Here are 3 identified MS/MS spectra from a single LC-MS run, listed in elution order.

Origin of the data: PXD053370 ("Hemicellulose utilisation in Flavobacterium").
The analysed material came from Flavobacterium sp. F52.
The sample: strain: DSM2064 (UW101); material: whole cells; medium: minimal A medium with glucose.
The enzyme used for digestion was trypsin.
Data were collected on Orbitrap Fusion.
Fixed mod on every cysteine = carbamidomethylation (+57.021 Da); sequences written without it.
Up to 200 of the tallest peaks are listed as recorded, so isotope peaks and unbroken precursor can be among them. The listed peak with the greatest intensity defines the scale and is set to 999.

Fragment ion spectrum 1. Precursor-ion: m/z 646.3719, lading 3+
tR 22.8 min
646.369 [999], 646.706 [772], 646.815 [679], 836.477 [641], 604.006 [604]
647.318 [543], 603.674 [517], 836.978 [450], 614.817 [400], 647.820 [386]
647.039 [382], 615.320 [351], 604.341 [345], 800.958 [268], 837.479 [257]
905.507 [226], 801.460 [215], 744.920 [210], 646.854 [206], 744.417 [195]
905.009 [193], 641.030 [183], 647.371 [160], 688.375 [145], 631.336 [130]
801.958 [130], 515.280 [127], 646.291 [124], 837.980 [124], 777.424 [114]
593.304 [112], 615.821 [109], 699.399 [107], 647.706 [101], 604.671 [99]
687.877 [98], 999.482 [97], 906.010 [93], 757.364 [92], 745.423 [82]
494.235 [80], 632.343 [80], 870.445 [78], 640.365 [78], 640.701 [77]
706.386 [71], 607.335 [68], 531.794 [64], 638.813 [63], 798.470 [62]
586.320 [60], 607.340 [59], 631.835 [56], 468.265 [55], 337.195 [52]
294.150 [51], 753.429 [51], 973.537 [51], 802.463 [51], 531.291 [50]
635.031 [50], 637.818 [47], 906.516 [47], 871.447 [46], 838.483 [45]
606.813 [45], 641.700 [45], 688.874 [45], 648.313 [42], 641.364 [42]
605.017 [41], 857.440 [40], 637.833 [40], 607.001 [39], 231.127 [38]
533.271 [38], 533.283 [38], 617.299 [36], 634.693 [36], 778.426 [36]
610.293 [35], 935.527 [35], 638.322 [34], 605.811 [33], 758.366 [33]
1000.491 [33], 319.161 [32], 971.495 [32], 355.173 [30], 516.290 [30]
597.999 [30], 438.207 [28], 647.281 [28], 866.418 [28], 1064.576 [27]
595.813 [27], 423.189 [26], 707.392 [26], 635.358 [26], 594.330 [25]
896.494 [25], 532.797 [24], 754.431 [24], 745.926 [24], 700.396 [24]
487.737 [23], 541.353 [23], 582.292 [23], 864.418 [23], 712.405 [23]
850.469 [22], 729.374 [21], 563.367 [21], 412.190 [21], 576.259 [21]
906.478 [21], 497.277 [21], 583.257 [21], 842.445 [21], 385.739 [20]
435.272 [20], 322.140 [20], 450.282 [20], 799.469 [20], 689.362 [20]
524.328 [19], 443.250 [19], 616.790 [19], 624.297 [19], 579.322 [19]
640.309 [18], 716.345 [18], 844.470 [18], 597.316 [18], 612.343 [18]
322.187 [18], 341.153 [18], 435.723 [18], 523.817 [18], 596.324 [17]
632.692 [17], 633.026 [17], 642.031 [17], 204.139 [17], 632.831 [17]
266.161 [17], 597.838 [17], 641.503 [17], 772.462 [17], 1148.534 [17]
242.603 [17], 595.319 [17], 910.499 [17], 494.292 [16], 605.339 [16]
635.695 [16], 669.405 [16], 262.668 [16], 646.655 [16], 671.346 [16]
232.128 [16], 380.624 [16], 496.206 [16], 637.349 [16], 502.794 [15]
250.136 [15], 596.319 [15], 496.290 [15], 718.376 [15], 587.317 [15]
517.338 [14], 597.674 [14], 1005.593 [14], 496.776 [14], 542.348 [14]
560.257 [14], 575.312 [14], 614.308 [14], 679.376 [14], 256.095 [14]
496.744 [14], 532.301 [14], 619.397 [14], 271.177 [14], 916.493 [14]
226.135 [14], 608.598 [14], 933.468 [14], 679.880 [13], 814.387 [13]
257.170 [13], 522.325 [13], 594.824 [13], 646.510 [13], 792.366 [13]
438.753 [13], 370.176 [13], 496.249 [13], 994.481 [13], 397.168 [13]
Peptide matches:
1) KHALLLAEAGYTQPIRR [0.99]
PTMs: none
Theoretical neutral mass: 1936.1007 Da
Ion assignments:
y4-NH3(2+)	262.668
b2	266.161
y4(2+)	271.177
int GYT	322.140
int HAL	322.187
b3	337.195
y6(2+)	385.739
int HALL	435.272
b4	450.282
b10(2+)	502.794
y4-NH3	524.328
y9(2+)	531.291
y9(2+) 13C	531.794
y9(2+) 13C2	532.301
y4	541.353
b5	563.367
y10(2+)	595.813
y10(2+) 13C	596.319
y16(3+)	603.674
y16(3+) 13C	604.006
y16(3+) 13C2	604.341
y16(3+) 13C3	604.671
y11(2+)	631.336
y11(2+) 13C	631.835
parent-H2O(3+)	640.365
parent-H2O(3+) 13C	640.701
parent(3+)	646.369
parent(3+) 13C	646.706
parent(3+) 13C2	647.039
parent(3+) 13C3	647.371
y5	669.405
y12(2+)	687.877
y12(2+) 13C	688.375
y12(2+) 13C2	688.874
y13(2+)	744.417
y13(2+) 13C	744.920
y13(2+) 13C2	745.423
y13(2+) 13C3	745.926
y6-NH3	753.429
y6-NH3 13C	754.431
y14(2+)	800.958
y14(2+) 13C	801.460
y14(2+) 13C2	801.958
y14(2+) 13C3	802.463
y15(2+)	836.477
y15(2+) 13C	836.978
y15(2+) 13C2	837.479
y15(2+) 13C3	837.980
y16-NH3(2+)	896.494
y16(2+)	905.009
y16(2+) 13C	905.507
y16(2+) 13C2	906.010
y16(2+) 13C3	906.516
y7-NH3	916.493
Likely interfering peptide: NIEHVLAPVDGK (2+, m/z 646.35): y3 319.161, b4 494.235, y5 515.280, y6 586.320, b5 593.304, y7 699.399, b6 706.386, b7 777.424, y8 798.470, y9 935.527, y10 1064.576

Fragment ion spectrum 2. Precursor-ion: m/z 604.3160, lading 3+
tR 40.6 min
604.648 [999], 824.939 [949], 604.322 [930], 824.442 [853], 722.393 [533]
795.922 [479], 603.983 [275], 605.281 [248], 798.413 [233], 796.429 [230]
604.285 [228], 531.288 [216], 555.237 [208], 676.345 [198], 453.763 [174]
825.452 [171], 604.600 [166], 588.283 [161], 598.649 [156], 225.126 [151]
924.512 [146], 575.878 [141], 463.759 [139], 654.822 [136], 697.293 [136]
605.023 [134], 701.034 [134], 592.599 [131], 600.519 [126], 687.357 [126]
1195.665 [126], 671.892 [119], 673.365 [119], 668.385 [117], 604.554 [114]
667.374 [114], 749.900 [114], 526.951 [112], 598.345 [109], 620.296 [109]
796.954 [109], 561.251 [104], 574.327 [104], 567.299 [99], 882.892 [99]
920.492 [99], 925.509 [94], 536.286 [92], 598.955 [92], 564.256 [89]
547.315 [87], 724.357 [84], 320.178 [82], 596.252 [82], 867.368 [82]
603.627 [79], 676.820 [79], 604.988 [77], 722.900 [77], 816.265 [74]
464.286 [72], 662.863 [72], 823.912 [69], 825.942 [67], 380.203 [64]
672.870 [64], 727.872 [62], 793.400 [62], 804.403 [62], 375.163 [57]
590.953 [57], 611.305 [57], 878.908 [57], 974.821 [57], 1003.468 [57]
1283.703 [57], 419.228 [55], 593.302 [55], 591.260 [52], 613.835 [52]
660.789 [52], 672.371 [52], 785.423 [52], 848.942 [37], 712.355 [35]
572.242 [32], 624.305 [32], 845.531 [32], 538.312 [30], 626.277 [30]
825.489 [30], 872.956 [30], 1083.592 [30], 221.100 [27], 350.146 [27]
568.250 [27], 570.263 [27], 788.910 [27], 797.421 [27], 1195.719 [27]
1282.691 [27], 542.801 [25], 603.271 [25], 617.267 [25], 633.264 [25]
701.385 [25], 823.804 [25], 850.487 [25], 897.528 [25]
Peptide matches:
1) YGFTFLGTKEPFIYK [0.90]
PTMs: none
Theoretical neutral mass: 1809.9342 Da
Ion assignments:
b3-H2O	350.146
int TFLG	419.228
y7-H2O(2+)	453.763
y10(2+)	598.345
parent-NH3(3+)	598.649
y11-H2O(2+)	662.863
y5	667.374
y12(2+)	722.393
y12(2+) 13C	722.900
y13(2+)	795.922
y13(2+) 13C	796.429
b14-H2O(2+)	823.912
y14(2+)	824.442
y14(2+) 13C	824.939
y7	924.512
y7 13C	925.509
y10	1195.665

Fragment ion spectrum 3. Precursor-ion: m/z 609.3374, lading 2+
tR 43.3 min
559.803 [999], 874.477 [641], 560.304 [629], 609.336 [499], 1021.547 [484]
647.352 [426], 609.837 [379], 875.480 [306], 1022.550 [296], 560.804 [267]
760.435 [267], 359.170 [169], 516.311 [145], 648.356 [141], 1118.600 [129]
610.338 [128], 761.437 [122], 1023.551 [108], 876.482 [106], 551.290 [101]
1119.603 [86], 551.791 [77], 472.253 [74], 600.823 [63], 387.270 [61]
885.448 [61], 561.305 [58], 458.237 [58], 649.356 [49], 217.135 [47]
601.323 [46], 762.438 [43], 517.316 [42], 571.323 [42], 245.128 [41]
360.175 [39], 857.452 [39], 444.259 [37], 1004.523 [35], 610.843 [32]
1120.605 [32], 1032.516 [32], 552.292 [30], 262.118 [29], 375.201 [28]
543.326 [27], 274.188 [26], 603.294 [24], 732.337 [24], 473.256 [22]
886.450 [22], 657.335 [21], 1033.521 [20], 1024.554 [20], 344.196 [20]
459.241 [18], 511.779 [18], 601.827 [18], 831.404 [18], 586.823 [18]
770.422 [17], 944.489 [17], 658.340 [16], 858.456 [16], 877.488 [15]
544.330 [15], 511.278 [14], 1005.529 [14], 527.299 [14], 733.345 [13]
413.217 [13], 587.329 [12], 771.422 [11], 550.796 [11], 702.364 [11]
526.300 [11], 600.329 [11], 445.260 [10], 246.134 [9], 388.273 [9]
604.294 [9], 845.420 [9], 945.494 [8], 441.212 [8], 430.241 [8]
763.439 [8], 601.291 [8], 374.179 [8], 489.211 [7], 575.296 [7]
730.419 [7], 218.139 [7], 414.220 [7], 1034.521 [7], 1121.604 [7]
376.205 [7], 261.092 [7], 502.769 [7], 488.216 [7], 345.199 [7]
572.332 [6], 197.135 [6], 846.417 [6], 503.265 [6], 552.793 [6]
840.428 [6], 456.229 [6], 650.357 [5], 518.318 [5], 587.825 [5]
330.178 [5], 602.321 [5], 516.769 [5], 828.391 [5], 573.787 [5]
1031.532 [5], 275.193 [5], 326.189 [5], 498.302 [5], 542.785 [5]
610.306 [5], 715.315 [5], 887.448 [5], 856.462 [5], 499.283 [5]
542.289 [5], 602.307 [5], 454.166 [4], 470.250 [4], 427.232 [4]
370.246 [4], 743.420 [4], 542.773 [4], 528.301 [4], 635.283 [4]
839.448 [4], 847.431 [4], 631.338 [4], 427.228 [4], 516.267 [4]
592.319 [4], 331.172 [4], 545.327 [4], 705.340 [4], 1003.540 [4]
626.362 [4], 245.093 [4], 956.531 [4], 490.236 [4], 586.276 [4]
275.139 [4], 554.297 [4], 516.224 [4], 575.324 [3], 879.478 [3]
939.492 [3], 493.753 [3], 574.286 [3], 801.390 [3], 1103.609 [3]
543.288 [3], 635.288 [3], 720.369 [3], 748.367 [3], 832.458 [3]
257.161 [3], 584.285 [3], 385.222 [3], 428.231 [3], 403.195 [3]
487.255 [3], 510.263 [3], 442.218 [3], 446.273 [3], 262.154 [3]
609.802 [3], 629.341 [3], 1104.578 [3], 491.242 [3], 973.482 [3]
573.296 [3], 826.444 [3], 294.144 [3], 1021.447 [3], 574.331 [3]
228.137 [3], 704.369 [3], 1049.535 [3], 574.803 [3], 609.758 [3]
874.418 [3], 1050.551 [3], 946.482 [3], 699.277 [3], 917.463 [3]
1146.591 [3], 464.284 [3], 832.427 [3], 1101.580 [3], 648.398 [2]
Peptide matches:
1) VPFNLMELVR [0.99]
PTMs: none
Theoretical neutral mass: 1216.6638 Da
Ion assignments:
int PF	245.128
int PF 13C	246.134
y2-NH3	257.161
int FN	262.118
y2	274.188
y2 13C	275.193
b3-H2O	326.189
b3	344.196
b3 13C	345.199
int PFN	359.170
int PFN 13C	360.175
y3-NH3	370.246
int FNL	375.201
int FNL 13C	376.205
y3	387.270
y3 13C	388.273
a4	430.241
b4-NH3	441.212
b4-NH3 13C	442.218
b4	458.237
b4 13C	459.241
int PFNL	472.253
int PFNL 13C	473.256
int LMEL	487.255
int NLME	488.216
y4-H2O	498.302
y4-NH3	499.283
y8-NH3(2+)	502.769
y8(2+)	511.278
y8(2+) 13C	511.779
y4	516.311
y4 13C	517.316
y4 13C2	518.318
a5	543.326
a5 13C	544.330
y9-H2O(2+)	550.796
y9-NH3(2+)	551.290
y9-NH3(2+) 13C	551.791
y9-NH3(2+) 13C2	552.292
y9-NH3(2+) 13C3	552.793
b5-NH3	554.297
y9(2+)	559.803
y9(2+) 13C	560.304
y9(2+) 13C2	560.804
y9(2+) 13C3	561.305
b5	571.323
parent-H2O(2+)	600.329
parent-NH3(2+)	600.823
parent-NH3(2+) 13C	601.323
parent-NH3(2+) 13C2	601.827
int PFNLM	603.294
int PFNLM 13C	604.294
parent(2+)	609.336
parent(2+) 13C	609.837
parent(2+) 13C2	610.338
parent(2+) 13C3	610.843
y5-H2O	629.341
y5	647.352
y5 13C	648.356
y5 13C2	649.356
y5 13C3	650.357
b6	702.364
int PFNLME	732.337
int PFNLME 13C	733.345
y6	760.435
y6 13C	761.437
y6 13C2	762.438
y6 13C3	763.439
b7	831.404
y7-H2O	856.462
y7-NH3	857.452
y7-NH3 13C	858.456
y7	874.477
y7 13C	875.480
y7 13C2	876.482
y7 13C3	877.488
b8	944.489
b8 13C	945.494
y8-H2O	1003.540
y8-NH3	1004.523
y8-NH3 13C	1005.529
y8	1021.547
y8 13C	1022.550
y8 13C2	1023.551
y8 13C3	1024.554
y9-NH3	1101.580
y9	1118.600
y9 13C	1119.603
y9 13C2	1120.605
y9 13C3	1121.604